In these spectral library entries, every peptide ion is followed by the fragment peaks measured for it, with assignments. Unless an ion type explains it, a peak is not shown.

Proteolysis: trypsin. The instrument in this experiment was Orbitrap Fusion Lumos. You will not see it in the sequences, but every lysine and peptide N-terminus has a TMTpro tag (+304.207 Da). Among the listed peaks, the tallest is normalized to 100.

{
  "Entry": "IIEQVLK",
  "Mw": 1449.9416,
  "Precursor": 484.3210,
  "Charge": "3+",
  "ms2": [[451.319,100,"y1"],[418.298,85,"b1"],[564.403,81,"y2"],[531.381,67,"b2"],[660.423,57,"b3"],[788.481,53,"b4"],[390.302,15,"a1"],[305.214,13,"intact tag"],[663.470,13,"y3"],[760.484,13,"a4"],[240.097,8,"internal EQ-H2O"],[887.551,7,"b5"],[243.133,6,"internal IE"],[258.108,5,"internal EQ"]]
}
Probability correct: 0.99

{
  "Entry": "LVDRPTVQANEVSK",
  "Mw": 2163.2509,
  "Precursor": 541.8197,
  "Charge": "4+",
  "ms2": [[538.351,100,"y2"],[607.364,53,"b8++"],[451.320,48,"y1"],[699.903,42,"b10++"],[764.425,36,"b11++"],[642.883,26,"b9++"],[418.298,20,"b1"],[493.800,13,"b6++"],[632.394,11,"b3"],[305.214,11,"intact tag"],[637.422,10,"y3"],[390.303,6,"a1"],[394.751,5,"b4++"],[269.678,5,"y2++"],[755.916,4,"b11-NH3++"],[484.796,2,"b6-H2O++"]]
}
Probability correct: 0.98

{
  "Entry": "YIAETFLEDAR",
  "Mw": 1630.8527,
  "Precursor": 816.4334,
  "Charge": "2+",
  "ms2": [[246.156,100,"y2"],[1164.588,23,"y10"],[1051.504,20,"y9"],[851.425,19,"y7"],[361.183,14,"y3"],[175.119,11,"y1"],[980.465,7,"y8"],[750.378,6,"y6"],[305.214,5,"intact tag"],[229.130,4,"y2-NH3"],[344.156,3,"y3-NH3"],[603.307,3,"y5"],[490.225,2,"y4"],[586.283,2,"y5-NH3"],[358.161,1,"internal LED"],[505.229,1,"internal FLED"]]
}
Probability correct: 0.99

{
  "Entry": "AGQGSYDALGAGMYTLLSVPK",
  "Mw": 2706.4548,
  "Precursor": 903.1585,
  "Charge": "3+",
  "ms2": [[548.371,100,"y2"],[1054.508,17,"b8"],[1167.592,15,"b9"],[734.471,14,"y4"],[1295.649,9,"b11"],[983.474,9,"b7"],[705.384,8,"b5"],[451.319,7,"y1"],[1224.612,7,"b10"],[1352.669,6,"b12"],[647.438,6,"y3"],[847.557,5,"y5"],[376.251,5,"b1"],[868.448,4,"b6"],[305.213,3,"intact tag"],[618.351,3,"b4"],[136.075,3,"imm Y"],[247.107,3,"internal YT-H2O"],[265.117,3,"internal YT"],[1484.724,3,"b13 iso1"],[1483.714,2,"b13"],[453.178,2,"internal GMYT"],[433.273,2,"b2"],[850.437,1,"b6-H2O"],[279.097,1,"internal YD"],[352.131,1,"internal GMY"],[366.128,1,"internal SYD"],[215.139,1,"internal TL"],[960.633,1,"y6"],[350.134,1,"internal YDA"]]
}
Probability correct: 0.99